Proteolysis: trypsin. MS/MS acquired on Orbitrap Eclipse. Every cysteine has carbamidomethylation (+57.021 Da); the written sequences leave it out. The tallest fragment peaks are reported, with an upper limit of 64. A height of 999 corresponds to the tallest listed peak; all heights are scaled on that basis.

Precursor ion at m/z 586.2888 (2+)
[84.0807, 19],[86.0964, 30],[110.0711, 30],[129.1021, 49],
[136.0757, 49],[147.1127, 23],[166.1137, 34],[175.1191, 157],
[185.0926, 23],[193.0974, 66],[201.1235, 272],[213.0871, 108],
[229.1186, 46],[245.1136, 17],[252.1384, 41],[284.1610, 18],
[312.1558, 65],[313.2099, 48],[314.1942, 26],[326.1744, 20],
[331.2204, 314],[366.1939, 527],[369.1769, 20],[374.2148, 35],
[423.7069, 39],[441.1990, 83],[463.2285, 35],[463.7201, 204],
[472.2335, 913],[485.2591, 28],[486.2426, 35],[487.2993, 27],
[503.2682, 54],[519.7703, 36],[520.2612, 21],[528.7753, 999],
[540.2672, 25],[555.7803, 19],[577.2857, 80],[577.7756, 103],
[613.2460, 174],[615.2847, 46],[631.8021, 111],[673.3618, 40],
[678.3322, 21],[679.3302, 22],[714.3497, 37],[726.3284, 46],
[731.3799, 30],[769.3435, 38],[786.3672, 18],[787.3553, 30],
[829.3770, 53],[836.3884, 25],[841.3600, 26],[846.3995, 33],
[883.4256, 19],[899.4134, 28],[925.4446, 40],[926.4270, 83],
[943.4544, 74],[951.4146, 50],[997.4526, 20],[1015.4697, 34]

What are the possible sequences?
DLPDVEGDRR (prob. 0.99)

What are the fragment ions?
[(86.0964, "Imm-L/I"), (175.1191, "y1"), (185.0926, "int(PD-CO)"), (201.1235, "a2"), (213.0871, "int(PD)"), (229.1186, "b2"), (312.1558, "int(PDV)"), (313.2099, "y2-H2O"), (314.1942, "y2-NH3"), (326.1744, "b3"), (331.2204, "y2"), (366.1939, "y6^2+"), (423.7069, "y7^2+"), (441.1990, "b4"), (463.2285, "y8-H2O^2+"), (463.7201, "y8-NH3^2+"), (472.2335, "y8^2+"), (485.2591, "y4-H2O"), (486.2426, "y4-NH3"), (503.2682, "y4"), (519.7703, "y9-H2O^2+"), (520.2612, "y9-NH3^2+"), (528.7753, "y9^2+"), (540.2672, "b5"), (577.2857, "precursor-H2O^2+"), (577.7756, "precursor-NH3^2+"), (613.2460, "int(PDVEGD)"), (615.2847, "y5-NH3"), (714.3497, "y6-NH3"), (726.3284, "b7"), (731.3799, "y6"), (829.3770, "y7-NH3"), (841.3600, "b8"), (846.3995, "y7"), (925.4446, "y8-H2O"), (926.4270, "y8-NH3"), (943.4544, "y8"), (997.4526, "b9")]

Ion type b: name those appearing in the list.
b2, b3, b4, b5, b7, b8 and b9.

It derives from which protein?
Homogentisate phytyltransferase 2 (KIW84_062457, A0A9D4W552, Pisum sativum), residues 285 to 294.

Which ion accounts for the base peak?
The m/z 528.7753 peak is y9^2+, meaning the last 9 residues (LPDVEGDRR), charge 2+.

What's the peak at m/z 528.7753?
m/z 528.7753 is assigned as y9^2+, that is, the last 9 residues (LPDVEGDRR), charge 2+.